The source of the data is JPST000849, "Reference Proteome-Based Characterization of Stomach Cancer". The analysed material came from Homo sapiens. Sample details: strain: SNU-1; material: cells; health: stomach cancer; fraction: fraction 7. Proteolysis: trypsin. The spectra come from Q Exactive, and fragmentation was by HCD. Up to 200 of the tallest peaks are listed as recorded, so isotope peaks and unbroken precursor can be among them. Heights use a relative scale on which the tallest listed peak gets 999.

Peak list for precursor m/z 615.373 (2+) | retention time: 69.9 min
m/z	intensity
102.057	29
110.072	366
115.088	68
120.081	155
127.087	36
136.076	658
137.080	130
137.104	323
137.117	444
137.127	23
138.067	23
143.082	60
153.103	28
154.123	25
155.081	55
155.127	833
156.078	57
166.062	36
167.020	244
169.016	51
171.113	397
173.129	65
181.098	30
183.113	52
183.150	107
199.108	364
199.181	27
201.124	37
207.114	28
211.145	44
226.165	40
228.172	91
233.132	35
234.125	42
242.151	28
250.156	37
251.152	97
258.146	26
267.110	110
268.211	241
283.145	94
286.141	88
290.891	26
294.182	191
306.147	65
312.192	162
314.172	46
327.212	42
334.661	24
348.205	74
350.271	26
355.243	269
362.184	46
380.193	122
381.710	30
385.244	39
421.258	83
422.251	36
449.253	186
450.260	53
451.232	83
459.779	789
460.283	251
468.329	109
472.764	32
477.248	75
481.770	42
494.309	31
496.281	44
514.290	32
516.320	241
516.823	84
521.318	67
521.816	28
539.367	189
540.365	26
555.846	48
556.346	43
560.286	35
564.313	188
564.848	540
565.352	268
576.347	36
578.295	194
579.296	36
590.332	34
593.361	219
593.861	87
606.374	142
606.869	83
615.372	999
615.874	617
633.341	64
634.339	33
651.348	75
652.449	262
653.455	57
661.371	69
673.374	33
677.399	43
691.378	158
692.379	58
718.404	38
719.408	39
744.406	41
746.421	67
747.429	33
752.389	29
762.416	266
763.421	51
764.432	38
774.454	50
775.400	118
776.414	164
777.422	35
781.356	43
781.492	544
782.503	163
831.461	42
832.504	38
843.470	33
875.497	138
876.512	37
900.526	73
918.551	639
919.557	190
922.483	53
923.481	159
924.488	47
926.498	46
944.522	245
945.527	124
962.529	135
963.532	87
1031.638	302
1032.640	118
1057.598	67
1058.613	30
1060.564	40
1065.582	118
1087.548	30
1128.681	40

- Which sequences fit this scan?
  TPLHEIALSIK[+8.0142]
Confidence in the match: 0.99

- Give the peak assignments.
  615.372: precursor++; 155.127: y1; 459.779: y8++; 918.551: y8; 615.874: precursor++ isotope; 781.492: y7; 564.848: y10++; 137.117: y1-H2O; 171.113: a2; 110.072: immonium H; 199.108: b2; 1031.638: y9; 355.243: y3; 565.352: y10++ isotope; 762.416: b7; 652.449: y6; 460.283: y8++ isotope; 944.522: b9-H2O; 268.211: y2; 516.320: y9++; 578.295: b5; 294.182: b3-H2O; 919.557: y8 isotope; 539.367: y5; 449.253: b4; 312.192: b3; 691.378: b6; 875.497: b8; 962.529: b9; 945.527: b9-H2O isotope; 380.193: int(LHE); 1032.640: y9 isotope; 267.110: int(HE); 468.329: y4; 183.150: int(PL-CO); 251.152: int(LH); 963.532: b9 isotope; 516.823: y9++ isotope; 451.232: int(HEIA); 421.258: a4; 477.248: int(PLHE); 348.205: int(PLH); 661.371: int(PLHEIA); 1057.598: b10-H2O; 173.129: int(LS-CO); 692.379: b6 isotope; 653.455: y6 isotope; 450.260: b4 isotope; 183.113: int(LS-H2O); 763.421: b7 isotope; 555.846: y10-H2O++; 314.172: int(EIA); 362.184: int(LHE-H2O); 211.145: int(PL); 556.346: y10-H2O++ isotope; 481.770: b9++; 744.406: b7-H2O; 1128.681: y10; 385.244: int(IALS); 201.124: int(LS); 579.296: b5 isotope; 560.286: b5-H2O; 590.332: int(PLHEI); 673.374: b6-H2O; 472.764: b9-H2O++; 381.710: b7++; 181.098: b2-H2O

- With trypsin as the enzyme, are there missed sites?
  None.

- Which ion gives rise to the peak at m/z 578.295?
  The ion observed at m/z 578.295 is b5. It represents the first 5 residues (TPLHE), charge 1+.